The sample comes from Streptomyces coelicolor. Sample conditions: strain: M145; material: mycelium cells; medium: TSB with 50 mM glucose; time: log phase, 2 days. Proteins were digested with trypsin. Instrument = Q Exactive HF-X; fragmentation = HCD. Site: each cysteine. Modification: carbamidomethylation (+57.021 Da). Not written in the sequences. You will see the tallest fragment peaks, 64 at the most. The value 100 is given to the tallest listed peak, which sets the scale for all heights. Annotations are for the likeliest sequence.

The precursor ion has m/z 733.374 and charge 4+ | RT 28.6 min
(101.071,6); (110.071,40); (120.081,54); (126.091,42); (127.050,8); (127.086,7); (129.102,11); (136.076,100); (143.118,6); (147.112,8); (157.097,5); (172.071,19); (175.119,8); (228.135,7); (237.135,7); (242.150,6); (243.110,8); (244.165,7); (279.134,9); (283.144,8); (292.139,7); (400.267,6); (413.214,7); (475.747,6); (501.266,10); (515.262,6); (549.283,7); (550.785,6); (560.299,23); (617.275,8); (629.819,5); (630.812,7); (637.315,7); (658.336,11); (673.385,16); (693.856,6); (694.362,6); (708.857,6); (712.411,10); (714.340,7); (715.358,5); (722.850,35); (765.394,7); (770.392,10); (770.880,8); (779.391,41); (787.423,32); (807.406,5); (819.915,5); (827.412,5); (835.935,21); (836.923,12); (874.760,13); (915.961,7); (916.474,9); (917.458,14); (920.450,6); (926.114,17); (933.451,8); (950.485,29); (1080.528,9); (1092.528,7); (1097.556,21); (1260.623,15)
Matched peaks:
y1	147.112
y2	244.165
y3	400.267
y4	560.299
y5	673.385
y6	787.423
y7	950.485
y7++	475.747
y8	1097.556
y8++	549.283
y9	1260.623
y9++	630.812
y13++	836.923
y15++	915.961
b2	172.071
b3	243.110
b4	413.214
b10++	515.262
b11++	550.785
b13++	629.819
b14++	658.336
b15++	722.850
b16++	779.391
b17++	835.935
b18++	917.458
b20+++	715.358
y1-H2O	129.102
y6-NH3	770.392
y7-NH3	933.451
y8-NH3	1080.528
b15-NH3++	714.340
b16-NH3++	770.880
b17-NH3++	827.412
int(NI)	228.135
int(VH)	237.135
int(AK[+42.0106])	242.150
H immonium	110.071
F immonium	120.081
K(ac)-NH3 immonium	126.091
Y immonium	136.076
K(ac) immonium	143.118
Ranked matches: {"GNAK[+42.0106]VHVSGHASAGELLYFYNICRPK": "high"}
Modifications: acetylation on K4 | Formula: C131H200N38O37S | Calculated mass: 2929.4657 Da | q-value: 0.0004 | From protein: Ribonuclease J (rnj, O86842) | Protein positions: 368-393 | Species: Streptomyces coelicolor | Measured neutral mass: 2929.467 Da | Order not fixed by the main ion series: G1-N2, V5-H10, S12-A13